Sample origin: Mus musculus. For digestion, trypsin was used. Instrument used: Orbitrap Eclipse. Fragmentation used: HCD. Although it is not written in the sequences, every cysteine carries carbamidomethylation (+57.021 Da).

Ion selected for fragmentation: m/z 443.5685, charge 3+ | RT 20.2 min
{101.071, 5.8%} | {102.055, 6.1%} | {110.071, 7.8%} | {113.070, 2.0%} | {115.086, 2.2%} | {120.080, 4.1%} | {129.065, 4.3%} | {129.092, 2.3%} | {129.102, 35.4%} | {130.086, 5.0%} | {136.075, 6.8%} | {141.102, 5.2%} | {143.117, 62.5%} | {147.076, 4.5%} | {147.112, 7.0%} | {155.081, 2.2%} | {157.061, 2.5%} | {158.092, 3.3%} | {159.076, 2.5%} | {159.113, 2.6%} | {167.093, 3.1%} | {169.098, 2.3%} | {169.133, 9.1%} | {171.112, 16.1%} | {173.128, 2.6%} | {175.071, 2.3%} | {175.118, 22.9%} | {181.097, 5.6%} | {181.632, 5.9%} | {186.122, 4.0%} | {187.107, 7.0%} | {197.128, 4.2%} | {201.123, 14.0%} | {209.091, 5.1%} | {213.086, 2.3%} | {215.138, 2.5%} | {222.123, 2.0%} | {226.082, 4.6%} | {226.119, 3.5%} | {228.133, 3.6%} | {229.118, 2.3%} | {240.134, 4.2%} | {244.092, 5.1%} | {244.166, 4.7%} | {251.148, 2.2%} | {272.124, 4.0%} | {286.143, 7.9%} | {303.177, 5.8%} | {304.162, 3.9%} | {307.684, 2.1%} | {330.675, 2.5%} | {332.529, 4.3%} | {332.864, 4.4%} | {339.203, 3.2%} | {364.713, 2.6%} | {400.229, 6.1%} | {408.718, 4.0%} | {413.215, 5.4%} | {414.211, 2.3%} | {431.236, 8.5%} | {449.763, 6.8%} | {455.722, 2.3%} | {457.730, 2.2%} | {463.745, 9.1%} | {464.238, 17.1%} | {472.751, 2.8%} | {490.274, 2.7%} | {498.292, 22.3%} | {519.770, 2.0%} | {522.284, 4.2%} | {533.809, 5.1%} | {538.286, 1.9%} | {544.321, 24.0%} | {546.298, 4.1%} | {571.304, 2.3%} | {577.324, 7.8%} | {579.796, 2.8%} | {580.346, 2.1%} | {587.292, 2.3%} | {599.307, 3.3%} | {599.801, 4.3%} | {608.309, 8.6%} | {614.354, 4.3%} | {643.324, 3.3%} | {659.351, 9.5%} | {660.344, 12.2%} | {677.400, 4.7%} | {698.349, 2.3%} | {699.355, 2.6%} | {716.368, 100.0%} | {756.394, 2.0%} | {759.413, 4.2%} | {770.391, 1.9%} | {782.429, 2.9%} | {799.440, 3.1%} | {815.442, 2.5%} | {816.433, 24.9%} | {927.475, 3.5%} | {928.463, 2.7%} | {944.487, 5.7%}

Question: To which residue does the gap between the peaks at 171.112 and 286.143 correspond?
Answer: Observed 115.031, residue mass 115.027, matched to aspartate (D).

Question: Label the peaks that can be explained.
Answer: 143.12 a(2) | 816.43 y(7) | 175.12 y(1) | 464.24 y(8)-NH3++ | 171.11 b(2) | 660.34 y(5) | 463.75 y(8)-H2O++ | 608.31 y(11)++ | 286.14 b(3) | 102.06 imm(E) | 101.07 imm(Q) | 944.49 y(8) | 599.80 y(11)-NH3++ | 522.28 y(9)++ | 759.41 y(6) | 546.30 y(4) | 408.72 y(7)++ | 272.12 GDV internal | 304.16 y(2) | 927.48 y(8)-NH3 | 158.09 y(1)-NH3 | 599.31 y(11)-H2O++ | 643.32 y(5)-NH3 | 579.80 y(10)++ | 472.75 y(8)++ | 330.68 y(5)++

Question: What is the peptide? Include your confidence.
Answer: LGDVQGVNNKER (99%)

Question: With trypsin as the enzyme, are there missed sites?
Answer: Count: 1. Location: after K10.

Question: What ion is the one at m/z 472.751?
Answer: m/z 472.751 is labelled y(8)++, which refers to the last 8 residues (QGVNNKER), charge 2+.

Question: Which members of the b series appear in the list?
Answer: b2 and b3.

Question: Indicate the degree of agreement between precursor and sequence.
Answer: Expected m/z 443.5688; deviation -0.6 ppm.